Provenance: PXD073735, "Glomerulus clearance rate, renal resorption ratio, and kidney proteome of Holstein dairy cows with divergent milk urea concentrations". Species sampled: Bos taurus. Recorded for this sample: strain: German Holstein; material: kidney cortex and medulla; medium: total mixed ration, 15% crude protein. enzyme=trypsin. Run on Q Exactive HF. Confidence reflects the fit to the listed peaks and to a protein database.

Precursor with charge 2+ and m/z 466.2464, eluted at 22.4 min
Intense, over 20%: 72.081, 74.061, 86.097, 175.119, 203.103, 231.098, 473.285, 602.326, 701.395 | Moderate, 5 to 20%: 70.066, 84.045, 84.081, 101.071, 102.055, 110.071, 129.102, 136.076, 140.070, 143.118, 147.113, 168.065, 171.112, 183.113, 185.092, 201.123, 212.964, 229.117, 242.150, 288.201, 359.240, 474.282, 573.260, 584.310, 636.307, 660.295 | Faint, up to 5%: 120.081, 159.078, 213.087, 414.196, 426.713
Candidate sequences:
1. TEVENAIR: very strong, 99%
Molecular formula: C38H66N12O15 | Theoretical neutral mass: 930.4771 Da | Error: +1.3 ppm | Share of listed intensity explained: 77% | Cleavages seen: 6 of 7 | Protein match: Angiotensin-converting enzyme 2 (ACE2, Q58DD0) | Observed mass: 930.478 Da | Order taken from the database: T1-E2
Peaks accounted for: y1 175.119, y2 288.201, y3 359.240, y4 473.285, y5 602.326, y6 701.395, b2 231.098, y5-H2O 584.310, b2-H2O 213.087, a1 74.061, a2 203.103, internal-EV-CO 201.123, internal-EV 229.117, internal-VENA 414.196, immonium V 72.081, immonium E-H2O 84.045, immonium L/I 86.097, immonium E 102.055